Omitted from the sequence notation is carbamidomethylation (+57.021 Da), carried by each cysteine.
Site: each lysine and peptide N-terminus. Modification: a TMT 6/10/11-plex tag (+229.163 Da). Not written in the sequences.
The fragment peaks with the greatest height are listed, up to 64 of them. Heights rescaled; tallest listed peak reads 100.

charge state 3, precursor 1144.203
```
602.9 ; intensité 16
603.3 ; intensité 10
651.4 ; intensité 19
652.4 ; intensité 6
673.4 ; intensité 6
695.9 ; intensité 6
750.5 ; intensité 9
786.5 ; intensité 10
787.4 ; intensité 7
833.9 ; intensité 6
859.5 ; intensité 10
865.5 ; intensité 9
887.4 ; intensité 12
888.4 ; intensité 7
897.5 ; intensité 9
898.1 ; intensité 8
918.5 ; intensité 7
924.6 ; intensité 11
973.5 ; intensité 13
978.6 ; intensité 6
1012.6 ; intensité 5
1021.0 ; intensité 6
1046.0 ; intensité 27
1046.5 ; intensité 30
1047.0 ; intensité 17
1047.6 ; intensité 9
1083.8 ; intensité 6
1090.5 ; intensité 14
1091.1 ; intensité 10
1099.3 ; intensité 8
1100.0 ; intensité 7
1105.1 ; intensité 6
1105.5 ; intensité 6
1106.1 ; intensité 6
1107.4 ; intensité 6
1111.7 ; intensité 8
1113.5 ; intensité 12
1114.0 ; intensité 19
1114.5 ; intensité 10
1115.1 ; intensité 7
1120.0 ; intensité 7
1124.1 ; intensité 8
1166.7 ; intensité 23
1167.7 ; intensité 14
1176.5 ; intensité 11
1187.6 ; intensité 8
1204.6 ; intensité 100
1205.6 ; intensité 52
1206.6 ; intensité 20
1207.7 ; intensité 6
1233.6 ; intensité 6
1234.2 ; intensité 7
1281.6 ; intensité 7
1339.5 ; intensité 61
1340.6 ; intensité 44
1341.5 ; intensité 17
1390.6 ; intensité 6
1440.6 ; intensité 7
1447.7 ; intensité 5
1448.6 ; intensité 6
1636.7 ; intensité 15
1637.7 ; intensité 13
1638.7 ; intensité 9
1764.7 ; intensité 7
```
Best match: QWEICDDYPSLQAM[+15.9949]GWPNNEVGSMK picked at isotope +1
ID confidence: 90%
Calculated mass: 3428.5881 Da
Intensity explained: 49%
Observed mass: 3429.587 Da (M+1 peak)
Order not fixed by the main ion series: Q1-E3, C5-D7, P9-L11, A13-M14, N18-E20, G22-K25
What each peak is:
602.9 → y(9)²⁺
651.4 → y(4)
652.4 → y(4) iso1
673.4 → b(3)
695.9 → y(10)²⁺
750.5 → y(5)
786.5 → b(4)
897.5 → y(14)²⁺
1046.0 → y(17)²⁺
1090.5 → y(8)-NH3
1107.4 → y(8)
1113.5 → b(16)²⁺
1176.5 → b(7)
1187.6 → y(9)-NH3
1204.6 → y(9)
1205.6 → y(9) iso1
1233.6 → y(20)-H2O²⁺
1339.5 → b(8)
1447.7 → y(11)
1448.6 → y(11) iso1
1636.7 → b(11)
1637.7 → b(11) iso1
1764.7 → b(12)

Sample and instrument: Organisms in this study: Homo sapiens and Bos taurus. S-trap cleanup and on-trap trypsin digestion (47 °C, 1 h); TMT isobaric labelling quenched with Tris; high-pH reversed-phase fractionation quenched with formic acid; LC-MS/MS on Orbitrap Fusion Lumos. Experimental condition: material: eye lens; extract: tryptic peptides, high-pH reversed-phase fraction; fraction: 4. Protein digestion was performed with trypsin. Precursors were fragmented using CID; instrument: Orbitrap Fusion Lumos. Fragment tolerance: 0.5 m/z.